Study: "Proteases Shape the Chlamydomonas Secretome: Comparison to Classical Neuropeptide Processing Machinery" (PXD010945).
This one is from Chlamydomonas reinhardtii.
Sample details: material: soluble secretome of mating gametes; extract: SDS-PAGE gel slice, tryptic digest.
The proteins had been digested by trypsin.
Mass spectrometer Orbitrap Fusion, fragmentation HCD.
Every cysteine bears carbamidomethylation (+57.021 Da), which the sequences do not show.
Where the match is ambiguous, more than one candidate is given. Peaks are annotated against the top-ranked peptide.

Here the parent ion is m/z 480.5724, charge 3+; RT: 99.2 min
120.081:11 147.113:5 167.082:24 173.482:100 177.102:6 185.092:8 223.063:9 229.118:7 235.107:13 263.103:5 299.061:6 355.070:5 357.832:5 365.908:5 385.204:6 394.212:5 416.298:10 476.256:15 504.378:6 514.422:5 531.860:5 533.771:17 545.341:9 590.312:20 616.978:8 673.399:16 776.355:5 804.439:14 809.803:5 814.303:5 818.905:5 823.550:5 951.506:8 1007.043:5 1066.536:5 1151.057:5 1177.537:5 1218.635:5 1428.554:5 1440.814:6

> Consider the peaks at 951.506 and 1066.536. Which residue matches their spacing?
Difference 115.030, in line with aspartate (D) (residue mass 115.027).

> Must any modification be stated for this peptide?
No modification to report.

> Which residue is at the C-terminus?
Lysine, K.

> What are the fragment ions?
147.113,y1 +K
416.298,y3 +LR
545.341,y4 +E
673.399,y5 +Q
804.439,y6 +M
951.506,y7 +F
476.256,y7(2+)
1066.536,y8 +D
533.771,y8(2+)
590.312,y9(2+) +L
394.212,y6-NH3(2+)
120.081,immonium F

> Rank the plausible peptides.
- EMLDFMQELRK (almost certain, 99%)

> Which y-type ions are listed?
y1, y3, y4, y5, y6, y7, y8 and y9.

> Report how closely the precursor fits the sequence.
Referenced to the computed m/z of 480.5722, the error is +0.4 ppm.

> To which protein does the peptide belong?
Phosphomannomutase (CHLRE_14g626900v5, A0A2K3CYC9), residues 26 to 36.

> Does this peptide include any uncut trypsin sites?
After R10; 1 in total.